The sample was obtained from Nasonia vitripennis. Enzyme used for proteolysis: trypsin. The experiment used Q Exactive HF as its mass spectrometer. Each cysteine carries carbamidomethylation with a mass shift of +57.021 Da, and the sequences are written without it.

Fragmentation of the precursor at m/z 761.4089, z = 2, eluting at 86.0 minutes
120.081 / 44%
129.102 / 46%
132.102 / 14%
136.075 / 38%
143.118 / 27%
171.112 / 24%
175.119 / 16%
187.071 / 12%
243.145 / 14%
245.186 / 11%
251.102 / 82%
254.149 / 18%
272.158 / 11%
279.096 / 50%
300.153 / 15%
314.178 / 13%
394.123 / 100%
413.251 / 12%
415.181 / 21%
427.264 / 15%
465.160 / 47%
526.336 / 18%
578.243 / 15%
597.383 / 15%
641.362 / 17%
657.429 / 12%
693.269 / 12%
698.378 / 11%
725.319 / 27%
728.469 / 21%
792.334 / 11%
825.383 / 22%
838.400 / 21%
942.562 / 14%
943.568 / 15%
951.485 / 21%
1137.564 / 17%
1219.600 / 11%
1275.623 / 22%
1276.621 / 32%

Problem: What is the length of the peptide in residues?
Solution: Peptide length = 13 residues.

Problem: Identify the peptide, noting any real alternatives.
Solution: ASILWLLGEYSNR
Match probability: 99%

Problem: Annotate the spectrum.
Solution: 136.075 imm. Y, 175.119 y1, 254.149 b3-H2O, 272.158 b3, 725.319 y6, 838.400 y7, 951.485 y8, 1137.564 y9

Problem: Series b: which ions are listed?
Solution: b3.

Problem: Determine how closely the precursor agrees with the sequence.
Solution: Theory gives m/z 761.4066; the error is then +3.0 ppm.

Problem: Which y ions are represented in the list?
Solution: y1, y6, y7, y8 and y9.

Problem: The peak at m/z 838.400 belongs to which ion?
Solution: m/z 838.400 = y7; the last 7 residues (LGEYSNR), charge 1+.